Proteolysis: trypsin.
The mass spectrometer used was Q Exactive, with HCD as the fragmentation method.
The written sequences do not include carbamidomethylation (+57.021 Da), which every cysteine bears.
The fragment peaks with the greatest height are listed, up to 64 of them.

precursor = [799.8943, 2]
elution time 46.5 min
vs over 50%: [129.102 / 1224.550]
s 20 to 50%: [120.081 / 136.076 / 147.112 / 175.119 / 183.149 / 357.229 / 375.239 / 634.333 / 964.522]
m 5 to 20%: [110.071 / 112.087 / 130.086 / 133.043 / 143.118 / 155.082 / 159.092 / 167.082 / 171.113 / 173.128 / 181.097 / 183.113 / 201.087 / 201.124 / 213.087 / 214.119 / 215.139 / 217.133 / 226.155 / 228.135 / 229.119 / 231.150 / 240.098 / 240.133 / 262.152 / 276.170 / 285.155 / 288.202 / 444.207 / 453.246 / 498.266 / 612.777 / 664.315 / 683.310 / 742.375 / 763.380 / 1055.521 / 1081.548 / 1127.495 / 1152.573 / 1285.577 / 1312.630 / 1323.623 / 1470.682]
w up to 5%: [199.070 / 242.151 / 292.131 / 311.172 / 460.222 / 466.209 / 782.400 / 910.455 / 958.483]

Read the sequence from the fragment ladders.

For precursor m/z 799.8943 and charge 2+: neutral mass 1597.774 Da.

Starting from water plus a proton (19.018), the y series reads from the C-terminus:
y1 175.119: +156.101 = R
y2 262.152: +87.033 = S
y? 664.315: +402.163 = an open gap
y? 763.380: +99.065 = V
y? 910.455: +147.075 = F
y? 1127.495: +217.040 = maybe C(+57.02) + G; order not shown
y? 1224.550: +97.055 = P
y? 1323.623: +99.073 = V
y? 1470.682: +147.059 = F
Beyond the last y ion, up to the whole peptide (MH+): 128.10 = K

b series from the N-terminal end, starting value H+ (1.007):
b2 276.170: +275.163 = maybe F + K; order not shown
b3 375.239: +99.069 = V

So far the sequence reads KFVP{217.040}FV{402.163}SR, with masses in place of the unread parts.

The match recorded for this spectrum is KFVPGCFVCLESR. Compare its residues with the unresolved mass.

GC[Carbamidomethyl] accounts for the 217.040 gap (calc. 217.052).
C[Carbamidomethyl]LE accounts for the 402.163 gap (calc. 402.157).
Total: 1597.775 Da calculated, 1597.774 Da from the precursor.

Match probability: 99%
Fragment annotation: 175.119 = y1; 262.152 = y2; 664.315 = y5; 763.380 = y6; 910.455 = y7; 1127.495 = y9; 1224.550 = y10; 612.777 = y10++; 1323.623 = y11; 1470.682 = y12; 276.170 = b2; 375.239 = b3; 357.229 = b3-H2O; 112.087 = R-NH3 immonium; 120.081 = F immonium; 133.043 = C(cam) immonium